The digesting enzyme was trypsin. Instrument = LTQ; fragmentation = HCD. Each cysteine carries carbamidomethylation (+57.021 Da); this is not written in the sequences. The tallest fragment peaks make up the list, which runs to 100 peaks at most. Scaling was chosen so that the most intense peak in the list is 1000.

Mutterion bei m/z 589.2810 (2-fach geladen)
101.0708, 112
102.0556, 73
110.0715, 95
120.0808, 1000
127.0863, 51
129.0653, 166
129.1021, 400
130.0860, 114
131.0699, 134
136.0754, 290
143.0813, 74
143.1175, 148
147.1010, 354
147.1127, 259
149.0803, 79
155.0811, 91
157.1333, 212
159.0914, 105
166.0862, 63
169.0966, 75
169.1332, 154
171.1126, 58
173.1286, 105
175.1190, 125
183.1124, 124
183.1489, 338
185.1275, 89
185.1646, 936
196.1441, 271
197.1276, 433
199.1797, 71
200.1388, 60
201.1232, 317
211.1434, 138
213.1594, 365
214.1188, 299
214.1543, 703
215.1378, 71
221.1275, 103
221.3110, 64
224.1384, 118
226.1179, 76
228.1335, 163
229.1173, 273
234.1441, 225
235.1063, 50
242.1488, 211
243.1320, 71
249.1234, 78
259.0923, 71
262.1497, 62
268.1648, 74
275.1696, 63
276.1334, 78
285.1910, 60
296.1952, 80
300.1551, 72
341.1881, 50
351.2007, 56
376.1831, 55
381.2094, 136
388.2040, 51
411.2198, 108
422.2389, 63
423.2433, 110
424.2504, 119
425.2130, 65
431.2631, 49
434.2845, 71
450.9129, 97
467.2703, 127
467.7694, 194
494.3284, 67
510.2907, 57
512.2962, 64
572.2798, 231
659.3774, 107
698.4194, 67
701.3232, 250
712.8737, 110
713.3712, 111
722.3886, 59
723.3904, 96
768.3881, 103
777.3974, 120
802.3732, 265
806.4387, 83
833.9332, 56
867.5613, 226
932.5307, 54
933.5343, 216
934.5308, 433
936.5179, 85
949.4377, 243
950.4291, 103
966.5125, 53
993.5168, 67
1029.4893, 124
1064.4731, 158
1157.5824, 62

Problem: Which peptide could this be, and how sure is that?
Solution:
* LDFTEFYSR	near certain, 99%

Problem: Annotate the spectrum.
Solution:
102.0556 → Imm-E
120.0808 → Imm-F
136.0754 → Imm-Y
175.1190 → y(1)
201.1232 → a(2)
229.1173 → b(2)
262.1497 → y(2)
376.1831 → b(3)
425.2130 → y(3)
572.2798 → y(4)
701.3232 → y(5)
802.3732 → y(6)
949.4377 → y(7)
1064.4731 → y(8)

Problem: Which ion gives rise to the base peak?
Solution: The peak at m/z 120.0808 is the ion Imm-F, which here means the immonium ion of phenylalanine.